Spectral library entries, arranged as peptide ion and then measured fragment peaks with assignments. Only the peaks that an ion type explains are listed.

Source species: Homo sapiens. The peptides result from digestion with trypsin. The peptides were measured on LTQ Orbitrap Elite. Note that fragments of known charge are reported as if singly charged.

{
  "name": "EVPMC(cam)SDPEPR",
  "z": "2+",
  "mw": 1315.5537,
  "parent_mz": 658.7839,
  "mz_array": [1088.449, 498.267, 860.353, 591.190, 201.125, 272.172, 991.405, 700.327, 389.130, 211.109, 613.294, 326.169, 363.098, 308.159],
  "intensity_array": [9999, 3386, 2005, 1612, 1346, 1213, 649, 545, 499, 229, 221, 150, 121, 110],
  "label": ["y9", "y4", "y7", "internal PMC(cam)SD", "a2", "y2", "y8", "y6", "internal PMC(cam)", "b2-H2O", "y5", "b3", "internal C(cam)SD", "b3-H2O"]
}
Chance of being right: 0.99